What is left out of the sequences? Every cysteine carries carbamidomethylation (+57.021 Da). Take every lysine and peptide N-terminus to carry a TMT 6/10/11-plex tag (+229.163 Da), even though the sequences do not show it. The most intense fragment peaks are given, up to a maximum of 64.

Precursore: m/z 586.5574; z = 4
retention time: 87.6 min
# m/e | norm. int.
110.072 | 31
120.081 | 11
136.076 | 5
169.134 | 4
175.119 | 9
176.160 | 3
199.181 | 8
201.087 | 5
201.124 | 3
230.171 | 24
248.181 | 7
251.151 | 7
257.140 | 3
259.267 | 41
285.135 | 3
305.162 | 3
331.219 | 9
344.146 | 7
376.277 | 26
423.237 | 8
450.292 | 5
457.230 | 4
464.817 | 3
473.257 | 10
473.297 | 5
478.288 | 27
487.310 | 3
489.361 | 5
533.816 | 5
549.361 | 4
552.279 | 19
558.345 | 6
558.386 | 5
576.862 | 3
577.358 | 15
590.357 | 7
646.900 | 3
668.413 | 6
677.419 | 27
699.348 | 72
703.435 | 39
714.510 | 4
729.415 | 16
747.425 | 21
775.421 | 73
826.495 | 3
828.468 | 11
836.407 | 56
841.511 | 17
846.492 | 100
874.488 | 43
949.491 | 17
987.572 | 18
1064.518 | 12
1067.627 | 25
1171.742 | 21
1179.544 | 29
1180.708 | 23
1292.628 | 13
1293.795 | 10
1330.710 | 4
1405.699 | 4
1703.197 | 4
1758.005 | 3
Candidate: TFVM[Oxidation]DVLIDDLHFETFR
Certainty: highly likely
Mods: oxidation on M4
Calculated monoisotopic mass: 2342.1820 Da
Precursor error: +7.9 ppm
Matched intensity: 50%
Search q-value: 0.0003
Protein match: NAD kinase 2 (nadK2, O34934)
Protein's organism: Bacillus subtilis
Measured neutral mass: 2342.200 Da
Residues whose order the peaks leave open: M4-L7, T15-F16
Matched peaks:
175.119: y1 +R
423.237: y3 +TF
552.279: y4 +E
699.348: y5 +F
836.407: y6 +H
949.491: y7 +L
1064.518: y8 +D
1179.544: y9 +D
1292.628: y10 +I
331.219: b1 +T
478.288: b2 +F
577.358: b3 +V
305.162: y2-NH3
775.421: b5-CH4SO
874.488: b6-CH4SO
987.572: b7-CH4SO
1330.710: b10-CH4SO
450.292: a2
549.361: a3
344.146: internal IDD
457.230: internal LIDD
110.072: H immonium
120.081: F immonium
230.171: intact tag

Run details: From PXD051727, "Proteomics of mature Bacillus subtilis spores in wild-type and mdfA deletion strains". Organism: Bacillus subtilis PY79. Recorded for this sample: strain: PY79; material: mature spores; extract: high pH reversed-phase peptide fraction; fraction: 5. Enzyme used for proteolysis: trypsin. Mass spectrometer: Orbitrap Fusion.